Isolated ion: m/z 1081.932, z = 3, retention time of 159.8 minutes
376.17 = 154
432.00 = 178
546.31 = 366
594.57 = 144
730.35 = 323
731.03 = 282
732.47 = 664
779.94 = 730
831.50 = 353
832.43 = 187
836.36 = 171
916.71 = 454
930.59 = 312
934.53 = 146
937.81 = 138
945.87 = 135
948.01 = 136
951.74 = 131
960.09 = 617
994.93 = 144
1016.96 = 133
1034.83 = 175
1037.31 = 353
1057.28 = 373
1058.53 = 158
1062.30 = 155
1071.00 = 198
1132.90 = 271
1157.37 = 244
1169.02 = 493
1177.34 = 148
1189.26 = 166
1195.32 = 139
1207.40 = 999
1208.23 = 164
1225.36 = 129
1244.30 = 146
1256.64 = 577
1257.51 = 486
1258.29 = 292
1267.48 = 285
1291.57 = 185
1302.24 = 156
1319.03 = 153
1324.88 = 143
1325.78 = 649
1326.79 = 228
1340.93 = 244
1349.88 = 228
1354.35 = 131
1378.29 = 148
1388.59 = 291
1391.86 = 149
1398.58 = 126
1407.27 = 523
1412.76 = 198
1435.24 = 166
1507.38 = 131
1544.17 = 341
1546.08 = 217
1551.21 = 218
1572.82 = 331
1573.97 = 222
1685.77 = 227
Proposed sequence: [+229.1629]-SDTQ[+0.9840]RDTTPLNVLC[+57.0215]SPGIQVVSVGIK[+229.1629]
Match confidence: toss-up, 50%
Other contenders: [+229.1629]-SDTQRDTTPLN[+0.9840]VLC[+57.0215]SPGIQVVSVGIK[+229.1629], toss-up, 45%
Protein: Collagen alpha-1(VI) chain (COL6A1, P12109)
Location: 732-757
Measured neutral mass: 3242.774 Da
Explained peaks, assuming the first: 376.17 y_1; 546.31 y_3; 730.35 b_11²⁺; 732.47 y_5; 779.94 b_12²⁺; 831.50 y_6; 832.43 y_6+i; 836.36 b_13²⁺; 916.71 b_14²⁺; 930.59 y_7; 960.09 b_15²⁺; 1037.31 b_17²⁺; 1058.53 y_8; 1207.40 b_20²⁺; 1256.64 b_21²⁺; 1325.78 y_11; 1326.79 y_11+i; 1349.88 b_23²⁺; 1378.29 b_24²⁺; 1407.27 y_24²⁺; 1412.76 y_12; 1435.24 b_25²⁺; 1572.82 y_13; 1573.97 y_13+i

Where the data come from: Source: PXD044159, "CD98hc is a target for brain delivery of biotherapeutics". This one is from Homo sapiens. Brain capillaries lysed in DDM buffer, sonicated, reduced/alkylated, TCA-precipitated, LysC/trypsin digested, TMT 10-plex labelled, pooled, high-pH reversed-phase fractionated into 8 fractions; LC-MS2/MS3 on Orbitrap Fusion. Proteins were digested with trypsin. Acquired on Orbitrap Fusion with CID. MS2 resolution: low (0.5 m/z tolerance).